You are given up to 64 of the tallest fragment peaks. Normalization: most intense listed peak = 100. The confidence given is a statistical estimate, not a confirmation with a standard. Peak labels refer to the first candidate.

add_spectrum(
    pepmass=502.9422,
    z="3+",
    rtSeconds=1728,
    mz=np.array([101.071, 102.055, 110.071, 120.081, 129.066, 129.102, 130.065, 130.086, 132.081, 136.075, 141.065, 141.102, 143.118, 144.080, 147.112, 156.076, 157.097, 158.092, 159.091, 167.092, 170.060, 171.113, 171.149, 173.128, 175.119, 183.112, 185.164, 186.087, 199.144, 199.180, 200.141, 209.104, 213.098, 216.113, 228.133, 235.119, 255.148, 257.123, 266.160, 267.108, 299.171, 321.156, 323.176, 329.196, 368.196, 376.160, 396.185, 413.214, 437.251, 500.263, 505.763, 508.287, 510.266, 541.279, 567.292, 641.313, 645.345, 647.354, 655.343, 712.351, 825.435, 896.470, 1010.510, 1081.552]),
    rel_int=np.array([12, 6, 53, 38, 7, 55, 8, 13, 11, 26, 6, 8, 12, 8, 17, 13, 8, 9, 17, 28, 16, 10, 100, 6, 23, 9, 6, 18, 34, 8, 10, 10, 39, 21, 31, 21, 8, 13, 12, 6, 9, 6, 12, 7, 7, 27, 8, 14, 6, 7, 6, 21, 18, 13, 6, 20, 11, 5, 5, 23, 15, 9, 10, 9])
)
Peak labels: 213.098 is y1+ +H[+57.0215] | 376.160 is y2+ +Y | 641.313 is y4+ +HK | 321.156 is y4++ | 712.351 is y5+ +A | 825.435 is y6+ +L | 896.470 is y7+ +A | 1010.510 is y8+ +N | 505.763 is y8++ | 1081.552 is y9+ +A | 541.279 is y9++ | 199.144 is b2+ +VV | 171.149 is a2+ | 228.133 is int VAG | 257.123 is int ANA | 299.171 is int NAL | 500.263 is int AHKY | 110.071 is imm H | 136.075 is imm Y
Sequence: VVAGVANALAHKYH[+57.0215]
Probability: 75%
Measured neutral mass: 1505.805 Da

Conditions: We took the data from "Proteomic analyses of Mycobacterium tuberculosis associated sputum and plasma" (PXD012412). The study's record names Mycobacterium tuberculosis and Homo sapiens. Digestion was done with trypsin. Precursors were fragmented using HCD; instrument: Q Exactive.